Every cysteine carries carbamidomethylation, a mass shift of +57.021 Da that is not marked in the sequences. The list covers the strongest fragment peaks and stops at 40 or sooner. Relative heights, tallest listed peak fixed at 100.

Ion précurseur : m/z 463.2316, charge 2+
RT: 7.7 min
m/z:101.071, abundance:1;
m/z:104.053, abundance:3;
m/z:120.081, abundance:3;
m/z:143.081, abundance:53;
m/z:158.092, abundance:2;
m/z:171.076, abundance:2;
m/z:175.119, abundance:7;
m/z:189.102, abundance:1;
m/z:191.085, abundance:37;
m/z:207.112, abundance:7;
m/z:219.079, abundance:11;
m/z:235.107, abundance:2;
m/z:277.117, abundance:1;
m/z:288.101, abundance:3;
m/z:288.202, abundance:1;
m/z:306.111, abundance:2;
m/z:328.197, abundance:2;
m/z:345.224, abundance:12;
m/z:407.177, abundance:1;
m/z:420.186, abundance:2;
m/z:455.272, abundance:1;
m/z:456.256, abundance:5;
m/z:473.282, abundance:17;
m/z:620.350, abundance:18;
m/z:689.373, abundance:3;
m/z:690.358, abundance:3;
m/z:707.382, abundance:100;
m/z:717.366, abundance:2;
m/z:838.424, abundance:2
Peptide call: SMSFQGIR
Posterior probability: 99%
Mass error: -0.1 ppm; Intensity explained: 80%; Bond coverage: 7 of 7; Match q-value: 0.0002; Neutral mass: 924.449 Da
Marked peaks: [(101.071, "Q immonium"), (104.053, "M immonium"), (120.081, "F immonium"), (158.092, "y1-17"), (175.119, "y1"), (191.085, "a2"), (207.112, "int. SF-28"), (219.079, "b2"), (235.107, "int. SF"), (288.101, "b3-18"), (288.202, "y2"), (306.111, "b3"), (328.197, "y3-17"), (345.224, "y3"), (420.186, "int. SFQG"), (455.272, "y4-18"), (456.256, "y4-17"), (473.282, "y4"), (620.350, "y5"), (689.373, "y6-18"), (690.358, "y6-17"), (707.382, "y6"), (838.424, "y7")]

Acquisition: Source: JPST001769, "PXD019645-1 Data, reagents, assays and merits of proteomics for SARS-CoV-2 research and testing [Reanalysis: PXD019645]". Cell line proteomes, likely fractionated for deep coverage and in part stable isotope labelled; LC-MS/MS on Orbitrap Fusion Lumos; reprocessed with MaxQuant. Digestion of the proteins employed trypsin. Spectrometer: Orbitrap Fusion Lumos.